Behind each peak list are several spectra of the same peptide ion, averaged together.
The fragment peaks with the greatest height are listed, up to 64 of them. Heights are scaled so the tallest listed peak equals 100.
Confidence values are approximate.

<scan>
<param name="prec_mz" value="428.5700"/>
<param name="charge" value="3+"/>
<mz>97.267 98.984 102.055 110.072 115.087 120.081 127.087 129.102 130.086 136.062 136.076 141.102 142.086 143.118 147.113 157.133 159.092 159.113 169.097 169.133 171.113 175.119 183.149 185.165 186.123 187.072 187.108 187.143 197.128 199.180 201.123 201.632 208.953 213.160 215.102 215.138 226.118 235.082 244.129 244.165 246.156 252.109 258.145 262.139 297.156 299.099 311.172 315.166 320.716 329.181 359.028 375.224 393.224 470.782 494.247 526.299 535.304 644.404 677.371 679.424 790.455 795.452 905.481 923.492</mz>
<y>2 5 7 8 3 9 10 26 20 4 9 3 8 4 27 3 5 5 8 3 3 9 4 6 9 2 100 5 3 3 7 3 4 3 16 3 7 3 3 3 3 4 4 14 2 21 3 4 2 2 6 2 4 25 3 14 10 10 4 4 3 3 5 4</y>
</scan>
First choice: DVEPIRQALDK
Reliability: almost certain
Modifications: none | From protein: Dual-action ribosomal maturation protein DarP (darP, P0A8X0)
Peaks accounted for: 102.055 is imm(E), 129.102 is y1-H2O, 130.086 is y1-NH3, 147.113 is y1, 187.108 is a2, 215.102 is b2, 244.129 is y2-H2O, 262.139 is y2, 375.224 is y3, 470.782 is y8++, 526.299 is y9-H2O++, 535.304 is y9++, 679.424 is internal PIRQAL

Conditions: Species of origin: Escherichia coli. Fragmentation used: HCD.